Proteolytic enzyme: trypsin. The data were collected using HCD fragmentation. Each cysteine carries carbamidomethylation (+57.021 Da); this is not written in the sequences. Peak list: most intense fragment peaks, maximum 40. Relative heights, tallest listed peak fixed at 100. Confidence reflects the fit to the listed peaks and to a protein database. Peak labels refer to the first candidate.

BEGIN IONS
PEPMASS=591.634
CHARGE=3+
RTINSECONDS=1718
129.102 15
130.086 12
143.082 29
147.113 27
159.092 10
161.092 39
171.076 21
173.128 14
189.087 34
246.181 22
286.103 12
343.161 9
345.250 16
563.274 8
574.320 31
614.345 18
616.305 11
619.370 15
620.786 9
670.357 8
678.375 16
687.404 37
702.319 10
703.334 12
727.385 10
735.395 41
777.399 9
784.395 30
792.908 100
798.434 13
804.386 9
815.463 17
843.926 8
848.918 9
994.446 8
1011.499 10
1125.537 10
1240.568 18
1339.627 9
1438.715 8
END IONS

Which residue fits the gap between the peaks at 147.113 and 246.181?
The spacing comes out at 99.068. That corresponds to valine (V), residue mass 99.068.

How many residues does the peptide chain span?
Residues: 15.

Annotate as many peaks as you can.
147.113 [y1 +K], 246.181 [y2 +V], 345.250 [y3 +V], 173.128 [y3²⁺], 574.320 [y5 +ND], 687.404 [y6 +L], 815.463 [y7 +Q], 614.345 [y10²⁺ +RQQ], 678.375 [y11²⁺ +Q], 735.395 [y12²⁺ +N], 792.908 [y13²⁺ +D], 189.087 [b2 +ST], 702.319 [b6], 129.102 [y1-H2O], 130.086 [y1-NH3], 798.434 [y7-NH3], 784.395 [y13-NH3²⁺], 171.076 [b2-H2O], 286.103 [b3-H2O], 161.092 [a2], 343.161 [internal LND]

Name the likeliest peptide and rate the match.
STDNQRQQQLNDVVK (confidence 0.99)

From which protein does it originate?
Coilin (COIL, P38432), residues 430 to 444.